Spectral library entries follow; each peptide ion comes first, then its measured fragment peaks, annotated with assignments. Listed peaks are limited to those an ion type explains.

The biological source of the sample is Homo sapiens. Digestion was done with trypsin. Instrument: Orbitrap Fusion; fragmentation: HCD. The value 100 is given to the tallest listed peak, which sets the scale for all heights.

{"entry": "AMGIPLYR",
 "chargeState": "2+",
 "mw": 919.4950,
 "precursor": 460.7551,
 "masses": [136.076, 175.090, 175.119, 183.148, 203.086, 211.144, 260.106, 274.664, 321.156, 338.181, 374.210, 434.243, 451.265, 531.292, 548.320, 718.423],
 "heights": [17.0, 25.7, 28.7, 7.9, 23.2, 5.6, 29.5, 6.5, 10.5, 5.0, 5.9, 5.0, 5.0, 11.5, 100.0, 53.1],
 "assignment": ["imm Y", "a2", "y1", "internal IP-CO", "b2", "internal IP", "b3", "y4²⁺", "y2-NH3", "y2", "internal PLY", "y3-NH3", "y3", "y4-NH3", "y4", "y6"]}
Posterior probability: 99%

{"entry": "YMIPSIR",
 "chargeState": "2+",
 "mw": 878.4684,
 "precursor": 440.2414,
 "masses": [136.076, 158.093, 173.128, 175.119, 185.091, 201.123, 267.117, 295.111, 455.262, 472.288, 585.372, 716.411],
 "heights": [100.0, 5.4, 11.8, 47.9, 5.3, 12.2, 49.7, 11.1, 11.5, 75.6, 33.6, 11.2],
 "assignment": ["imm Y", "y1-NH3", "internal SI-CO", "y1", "internal PS", "internal SI", "a2", "b2", "y4-NH3", "y4", "y5", "y6"]}
Posterior probability: 95%

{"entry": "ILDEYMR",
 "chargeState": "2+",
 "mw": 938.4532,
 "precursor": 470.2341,
 "masses": [136.076, 158.092, 175.119, 199.181, 201.123, 217.081, 227.175, 229.118, 245.077, 267.117, 289.133, 293.112, 295.110, 306.160, 358.162, 408.141, 452.196, 521.223, 598.266, 695.281, 696.265, 713.293, 826.377],
 "heights": [16.3, 3.9, 18.5, 53.3, 2.6, 2.7, 10.5, 3.2, 8.7, 3.6, 10.7, 2.0, 2.0, 2.3, 3.3, 8.0, 7.5, 3.1, 46.2, 3.1, 4.9, 100.0, 54.3],
 "assignment": ["imm Y", "y1-NH3", "y1", "a2", "internal LD-CO", "internal DE-CO", "b2", "internal LD", "internal DE", "internal YM-CO", "y2-NH3", "internal EY", "internal YM", "y2", "internal LDE", "internal DEY", "y3-NH3", "internal LDEY", "y4", "y5-H2O", "y5-NH3", "y5", "y6"]}
Posterior probability: 99%

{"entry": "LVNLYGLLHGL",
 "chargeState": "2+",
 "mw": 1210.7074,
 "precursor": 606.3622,
 "masses": [136.076, 185.165, 195.087, 200.139, 213.160, 214.119, 228.135, 251.151, 308.172, 326.182, 327.204, 334.177, 391.197, 421.255, 439.267, 448.218, 552.352, 609.373, 772.436, 885.526, 982.541, 999.565],
 "heights": [11.8, 100.0, 7.9, 30.5, 40.7, 9.3, 10.1, 12.3, 5.7, 89.0, 52.8, 10.1, 7.6, 16.0, 18.2, 6.9, 7.1, 40.3, 59.2, 16.4, 7.7, 38.0],
 "assignment": ["imm Y", "a2", "internal HG", "internal NL-CO", "b2", "internal VN", "internal NL", "internal LH", "y3-H2O", "y3", "b3", "internal LYG", "internal NLY", "y4-H2O", "y4", "internal NLYG", "y5", "y6", "y7", "y8", "y9-NH3", "y9"]}
Posterior probability: 99%